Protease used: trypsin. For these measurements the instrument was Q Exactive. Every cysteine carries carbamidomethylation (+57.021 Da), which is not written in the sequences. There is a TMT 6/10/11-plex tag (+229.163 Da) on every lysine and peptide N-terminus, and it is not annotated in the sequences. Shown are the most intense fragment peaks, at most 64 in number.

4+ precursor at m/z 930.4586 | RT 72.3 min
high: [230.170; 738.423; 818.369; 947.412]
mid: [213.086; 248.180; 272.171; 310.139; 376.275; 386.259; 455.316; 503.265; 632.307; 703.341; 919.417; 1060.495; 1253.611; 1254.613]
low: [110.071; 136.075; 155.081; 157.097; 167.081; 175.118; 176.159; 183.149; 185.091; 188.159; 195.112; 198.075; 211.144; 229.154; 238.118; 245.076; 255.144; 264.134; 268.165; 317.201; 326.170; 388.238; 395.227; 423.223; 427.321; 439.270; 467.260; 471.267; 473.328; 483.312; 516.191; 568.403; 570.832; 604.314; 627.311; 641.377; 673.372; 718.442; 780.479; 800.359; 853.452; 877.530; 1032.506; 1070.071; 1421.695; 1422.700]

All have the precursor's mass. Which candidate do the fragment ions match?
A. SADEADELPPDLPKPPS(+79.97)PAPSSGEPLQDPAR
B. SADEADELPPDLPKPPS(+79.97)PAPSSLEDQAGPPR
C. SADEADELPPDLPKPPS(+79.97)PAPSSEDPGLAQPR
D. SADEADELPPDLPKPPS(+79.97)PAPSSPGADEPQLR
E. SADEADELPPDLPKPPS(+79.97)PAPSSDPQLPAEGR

C, sequence SADEADELPPDLPKPPS(+79.97)PAPSSEDPGLAQPR. Matched b and y ions: 13 for A, 14 for B, 18 for C, 13 for D and 13 for E.

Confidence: confident, 99%
Fragment matches: 738.423 y7; 947.412 b7; 818.369 b6; 230.170 cleaved tag; 503.265 b3; 310.139 int(PPD); 632.307 b4; 1060.495 b8; 919.417 a7; 703.341 b5; 213.086 int(PD); 455.316 int(PK); 1254.613 b10; 272.171 y2; 1253.611 y12; 877.530 int(PPDLPK); 516.191 int(PSSED); 423.223 int(LPPD); 245.076 int(DE); 780.479 int(PDLPK); 1422.700 y14 M+1; 185.091 int(PS); 1421.695 y14; 175.118 y1; 1032.506 a8; 317.201 b1; 568.403 int(LPK); 388.238 b2; 326.170 int(PDL); 183.149 int(LP-CO); 255.144 y2-NH3; 853.452 y8; 155.081 int(PG); 467.260 int(PGLAQ); 427.321 int(PK-CO); 800.359 b6-H2O; 604.314 a4; 641.377 y6; 627.311 y12^2; 268.165 int(PGL); 157.097 int(PS-CO); 195.112 int(PP); 211.144 int(LP); 471.267 y4; 167.081 int(PS-H2O); 1070.071 y19-H3PO4^2